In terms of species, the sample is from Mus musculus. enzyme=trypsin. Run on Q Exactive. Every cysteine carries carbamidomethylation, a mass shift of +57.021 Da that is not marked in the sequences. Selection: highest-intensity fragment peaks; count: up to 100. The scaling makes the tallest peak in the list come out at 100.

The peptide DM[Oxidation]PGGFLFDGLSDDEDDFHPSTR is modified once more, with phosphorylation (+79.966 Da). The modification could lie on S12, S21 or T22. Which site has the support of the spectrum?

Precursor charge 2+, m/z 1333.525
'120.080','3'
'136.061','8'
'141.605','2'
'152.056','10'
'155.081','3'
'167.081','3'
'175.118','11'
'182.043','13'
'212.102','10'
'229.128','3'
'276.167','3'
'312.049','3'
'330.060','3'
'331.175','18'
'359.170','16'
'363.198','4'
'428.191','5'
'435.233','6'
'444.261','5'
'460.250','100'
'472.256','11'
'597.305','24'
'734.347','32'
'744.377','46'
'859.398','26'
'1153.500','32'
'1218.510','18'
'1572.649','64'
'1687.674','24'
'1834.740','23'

For y4 at 460.250, y6 at 744.377 and y7 at 859.398, S12 gives a match and placement on S21 gives none. The modification must be on S12, not on T22, to fit y4 at 460.250, y6 at 744.377 and y7 at 859.398. The peptide is DM[Oxidation]PGGFLFDGLS[Phospho]DDEDDFHPSTR; the site is S12.

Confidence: secure
Ions assigned:
ion	m/z
imm(F)	120.08
int PG	155.08
y1	175.12
int PGG	212.10
y2	276.17
int PGGF	359.17
y3	363.20
y4	460.25
int PGGFL	472.26
y5	597.31
y6	744.38
y7	859.40
y21-H3PO4 2+	1153.50
y10	1218.51
y14-H3PO4	1572.65
y15-H3PO4	1687.67
y16-H3PO4	1834.74